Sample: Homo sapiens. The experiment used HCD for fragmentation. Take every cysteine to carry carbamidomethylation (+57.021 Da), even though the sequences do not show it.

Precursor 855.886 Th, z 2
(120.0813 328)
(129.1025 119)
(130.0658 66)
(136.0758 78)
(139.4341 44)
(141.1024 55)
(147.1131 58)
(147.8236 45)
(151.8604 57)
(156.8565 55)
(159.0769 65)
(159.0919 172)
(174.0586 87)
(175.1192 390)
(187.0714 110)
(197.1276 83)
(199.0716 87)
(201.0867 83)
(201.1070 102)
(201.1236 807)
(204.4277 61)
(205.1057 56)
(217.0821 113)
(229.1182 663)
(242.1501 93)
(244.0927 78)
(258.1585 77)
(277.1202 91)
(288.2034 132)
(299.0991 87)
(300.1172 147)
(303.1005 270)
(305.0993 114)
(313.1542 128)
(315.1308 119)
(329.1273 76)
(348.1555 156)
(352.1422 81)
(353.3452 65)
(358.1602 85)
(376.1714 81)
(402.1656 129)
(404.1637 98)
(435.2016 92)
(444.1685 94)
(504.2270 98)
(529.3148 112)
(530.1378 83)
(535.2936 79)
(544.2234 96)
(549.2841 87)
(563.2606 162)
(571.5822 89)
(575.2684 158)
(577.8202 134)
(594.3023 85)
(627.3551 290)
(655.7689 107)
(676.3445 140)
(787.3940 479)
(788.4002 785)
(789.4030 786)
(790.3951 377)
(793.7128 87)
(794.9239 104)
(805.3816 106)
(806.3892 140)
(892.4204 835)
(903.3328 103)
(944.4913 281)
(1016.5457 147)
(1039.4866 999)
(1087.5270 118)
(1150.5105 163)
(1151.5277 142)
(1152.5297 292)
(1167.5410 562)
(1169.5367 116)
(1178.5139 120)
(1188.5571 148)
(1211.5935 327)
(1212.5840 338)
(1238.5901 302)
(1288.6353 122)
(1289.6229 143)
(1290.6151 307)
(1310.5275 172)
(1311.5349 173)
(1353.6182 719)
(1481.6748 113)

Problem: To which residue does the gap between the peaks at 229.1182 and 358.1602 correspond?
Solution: Peak-to-peak difference 129.0420; matches glutamate (E), residue mass 129.0426.

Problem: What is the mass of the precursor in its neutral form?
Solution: 1709.757 Da, where the mass equals 2 times (m/z − 1.00728).

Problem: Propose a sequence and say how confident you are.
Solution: {"DLEN(deam)AQFSEIQMER": "firm, 99%"}

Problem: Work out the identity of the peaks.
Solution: 175.1192 -> y1; 435.2016 -> y3; 563.2606 -> y4; 676.3445 -> y5; 805.3816 -> y6; 892.4204 -> y7; 1039.4866 -> y8; 1167.5410 -> y9; 1238.5901 -> y10; 1353.6182 -> y11; 229.1182 -> b2; 358.1602 -> b3; 544.2234 -> b5; 1150.5105 -> y9-NH3; 575.2684 -> y9-H2O^2; 201.1236 -> a2; 315.1308 -> internal N(deam)AQ; 120.0813 -> imm(F)

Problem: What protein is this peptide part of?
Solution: Thiol S-methyltransferase TMT1B (TMT1B, Q6UX53), residues 211 to 224.